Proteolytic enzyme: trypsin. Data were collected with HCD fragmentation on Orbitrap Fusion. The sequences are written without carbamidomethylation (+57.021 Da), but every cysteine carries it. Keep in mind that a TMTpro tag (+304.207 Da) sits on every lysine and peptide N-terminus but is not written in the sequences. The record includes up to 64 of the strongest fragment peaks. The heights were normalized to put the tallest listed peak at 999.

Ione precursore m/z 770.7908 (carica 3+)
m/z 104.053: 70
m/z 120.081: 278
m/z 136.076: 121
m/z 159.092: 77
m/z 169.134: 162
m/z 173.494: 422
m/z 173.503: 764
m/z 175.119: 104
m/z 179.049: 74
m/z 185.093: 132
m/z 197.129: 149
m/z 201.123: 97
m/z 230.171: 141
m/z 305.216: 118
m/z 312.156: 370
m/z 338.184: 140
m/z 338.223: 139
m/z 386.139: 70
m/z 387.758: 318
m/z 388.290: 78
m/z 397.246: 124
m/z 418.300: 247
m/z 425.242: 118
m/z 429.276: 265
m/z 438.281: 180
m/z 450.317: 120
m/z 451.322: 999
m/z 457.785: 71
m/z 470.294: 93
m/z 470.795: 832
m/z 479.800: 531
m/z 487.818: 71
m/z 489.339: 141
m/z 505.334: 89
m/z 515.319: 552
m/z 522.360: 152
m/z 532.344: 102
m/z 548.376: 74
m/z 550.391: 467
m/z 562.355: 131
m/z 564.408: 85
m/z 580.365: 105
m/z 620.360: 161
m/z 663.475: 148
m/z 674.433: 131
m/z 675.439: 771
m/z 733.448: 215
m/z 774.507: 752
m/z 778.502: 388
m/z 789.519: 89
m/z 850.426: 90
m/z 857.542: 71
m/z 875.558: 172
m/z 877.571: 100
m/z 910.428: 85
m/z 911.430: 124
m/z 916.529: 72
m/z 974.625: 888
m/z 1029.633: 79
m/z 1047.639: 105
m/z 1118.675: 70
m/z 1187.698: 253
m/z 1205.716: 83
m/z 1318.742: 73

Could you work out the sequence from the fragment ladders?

The 3+ precursor ion, m/z 770.7908, has neutral mass 2309.351 Da.

y ladder as read from the C-terminus, with water plus a proton (19.018) as the base:
y1 451.322: +432.304 = K(+304.21)
y2 550.391: +99.069 = V
y3 663.475: +113.084 = L/I
y4 778.502: +115.027 = D
y5 877.571: +99.069 = V
y6 974.625: +97.054 = P
Spacing between the final y ion and MH+: 1335.73 = an unassigned stretch

The b ions, taken from the N-terminus, build up from a proton (1.007):
b1 418.300: +417.293 = L/I with the terminal +304.21
b2 505.334: +87.034 = S
b3 562.355: +57.021 = G
b4 675.439: +113.084 = L/I
b5 774.507: +99.068 = V
b6 875.558: +101.051 = T
b8 1047.639: +172.081 = a gap consistent with A + T
b9 1118.675: +71.036 = A
b10 1205.716: +87.041 = S

Across the two ladders, b 1205.716 to the complement of y 974.625: 131.02 = M

Together the steps give LSGLVT<172.081>ASMPVDLVK, with each open stretch written as its mass. Mass does not tell L from I, so L stands for either.

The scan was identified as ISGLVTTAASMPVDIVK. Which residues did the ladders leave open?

The gap of 172.081 is TA, calculated 172.085.
The whole peptide comes to 2309.353 Da, against 2309.351 measured.

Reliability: very high
Peaks accounted for:
y1+ 451.322
y6+ 974.625
b4+ 675.439
b5+ 774.507
y2+ 550.391
y4+ 778.502
int. PVD 312.156
b10-H2O+ 1187.698
b1+ 418.300
b6+ 875.558
int. PV-CO 169.134
int. PV 197.129
y3+ 663.475
b3+ 562.355
int. PVDI 425.242
cleaved tag 305.216
b8+ 1047.639
y5+ 877.571
int. VT 201.123
b2+ 505.334
b10+ 1205.716
b8-H2O+ 1029.633
b11-H2O+ 1318.742
b6-H2O+ 857.542
y6++ 487.818
b9+ 1118.675
immonium M 104.053